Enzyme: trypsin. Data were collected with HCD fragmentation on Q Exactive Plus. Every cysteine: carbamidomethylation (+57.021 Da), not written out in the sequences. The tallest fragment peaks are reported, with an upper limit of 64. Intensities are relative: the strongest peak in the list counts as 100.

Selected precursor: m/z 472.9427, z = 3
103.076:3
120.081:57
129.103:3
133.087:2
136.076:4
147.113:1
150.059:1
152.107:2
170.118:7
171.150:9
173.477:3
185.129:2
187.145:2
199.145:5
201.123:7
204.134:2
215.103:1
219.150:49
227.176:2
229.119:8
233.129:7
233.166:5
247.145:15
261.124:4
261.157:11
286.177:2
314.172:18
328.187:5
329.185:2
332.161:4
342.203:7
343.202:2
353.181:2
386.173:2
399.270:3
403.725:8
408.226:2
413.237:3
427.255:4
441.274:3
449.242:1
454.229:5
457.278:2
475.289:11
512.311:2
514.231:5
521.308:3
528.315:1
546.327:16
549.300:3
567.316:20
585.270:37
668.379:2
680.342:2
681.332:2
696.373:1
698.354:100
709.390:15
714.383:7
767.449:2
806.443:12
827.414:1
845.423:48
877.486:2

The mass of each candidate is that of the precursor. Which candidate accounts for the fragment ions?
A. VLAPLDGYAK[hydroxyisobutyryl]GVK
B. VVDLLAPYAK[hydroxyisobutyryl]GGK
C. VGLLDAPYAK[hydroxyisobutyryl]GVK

Answer: B, VVDLLAPYAK[hydroxyisobutyryl]GGK.

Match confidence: 90%
Peak identities: b3 314.172, y5 546.327, y6 709.390, y7 806.443, y3 261.157, y4 475.289, a2 171.150, y7(2+) 403.725, internal-DLL 342.203, b2 199.145, internal-VDL 328.187, imm Y 136.076, b4 427.255, internal-APY 332.161, y1-H2O 129.103, internal-VDLL 441.274, y8 877.486, y2 204.134, a3 286.177, internal-K[hydroxyisobutyryl]GG 329.185, y4-H2O 457.278, y1 147.113, internal-YAK[hydroxyisobutyryl] 449.242